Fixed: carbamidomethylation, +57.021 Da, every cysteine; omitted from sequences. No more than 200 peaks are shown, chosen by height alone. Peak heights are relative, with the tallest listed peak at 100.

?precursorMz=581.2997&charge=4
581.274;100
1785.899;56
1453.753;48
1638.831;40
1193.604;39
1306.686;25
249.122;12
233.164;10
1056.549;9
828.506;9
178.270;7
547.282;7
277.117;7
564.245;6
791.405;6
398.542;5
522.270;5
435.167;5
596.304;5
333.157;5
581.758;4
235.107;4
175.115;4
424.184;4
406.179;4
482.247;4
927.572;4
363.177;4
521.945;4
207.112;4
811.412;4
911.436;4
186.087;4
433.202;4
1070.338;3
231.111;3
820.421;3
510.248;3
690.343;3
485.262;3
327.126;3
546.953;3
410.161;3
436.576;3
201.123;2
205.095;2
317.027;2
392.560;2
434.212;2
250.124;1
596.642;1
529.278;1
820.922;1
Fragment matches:
* 1785.899 = y15
* 1453.753 = y12
* 1638.831 = y14
* 1193.604 = y10
* 1306.686 = y11
* 249.122 = a2
* 1056.549 = y9
* 277.117 = b2
* 791.405 = y13^2+
* 398.542 = y10^3+
* 175.115 = y1
* 424.184 = b3
* 406.179 = b3-H2O
* 811.412 = y14-NH3^2+
* 186.087 = internal-GQ
* 485.262 = y12^3+
* 546.953 = y14^3+
* 201.123 = internal-TV
* 205.095 = internal-FG
* 250.124 = a2 isotope
Matches:
* EFFLFGQFIHQGERPNTVR, probability 99%
PTMs: none; Precursor error: -0.4 ppm; Bond coverage: 10 of 18; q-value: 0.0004; From protein: Cilia- and flagella-associated protein 251 (g.18327, A0A1B6FA10); Location: 600-618; Precursor neutral mass: 2321.170 Da

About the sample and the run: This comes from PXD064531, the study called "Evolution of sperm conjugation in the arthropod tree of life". Sample conditions: organism: Cuerna striata; material: spermatostyles (pooled from several males); extract: SDS-PAGE gel slice, in-gel tryptic digest; fraction: gel slice 3. The proteins had been digested by trypsin. Which instrument? Orbitrap Fusion Lumos.